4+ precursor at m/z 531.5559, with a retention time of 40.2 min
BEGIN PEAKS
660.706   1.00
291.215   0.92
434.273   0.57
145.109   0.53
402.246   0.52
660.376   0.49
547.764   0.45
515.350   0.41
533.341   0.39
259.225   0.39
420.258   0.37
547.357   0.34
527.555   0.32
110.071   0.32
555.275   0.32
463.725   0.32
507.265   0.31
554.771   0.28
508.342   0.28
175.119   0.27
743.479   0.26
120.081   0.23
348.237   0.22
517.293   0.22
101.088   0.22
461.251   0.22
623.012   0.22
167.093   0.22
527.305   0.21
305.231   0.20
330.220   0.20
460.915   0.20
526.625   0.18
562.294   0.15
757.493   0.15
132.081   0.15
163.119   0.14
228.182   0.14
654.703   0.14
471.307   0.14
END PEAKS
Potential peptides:
1) [+144.1021]-LK[+144.1021]EC[+57.0215]C[+57.0215]EK[+144.1021]PLLEK[+144.1021] (near certain, 99%)
PTMs: an iTRAQ 4-plex tag on the N-terminus, an iTRAQ 4-plex tag on K2, carbamidomethylation on C4, carbamidomethylation on C5, an iTRAQ 4-plex tag on K7 and an iTRAQ 4-plex tag on K12
Chemical formula: C82[13C]12H163N21[15N]4O25S2
Precursor mass error: -1.5 ppm
Bond coverage: 6 of 11
From protein: Albumin (ALB, P02768)
Observed mass: 2122.194 Da
Fragment annotation:
mz,ion
291.215,y1
420.258,y2
533.341,y3
743.479,y5
508.342,y6++
330.220,b3++
554.771,b6++
460.915,b7+++
402.246,y2-H2O
527.305,prec-NH3++++
145.109,cleaved tag
461.251,b7+++ 13C
527.555,prec-NH3++++ 13C
555.275,b6++ 13C

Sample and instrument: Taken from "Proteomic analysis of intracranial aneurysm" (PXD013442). Source organism: Homo sapiens. Sample details: material: brain vessel tissue; groups in itraq mix: control and three intracranial aneurysm subgroups (pooled). Enzymatic digestion was performed using trypsin. These are HCD spectra acquired on LTQ Orbitrap.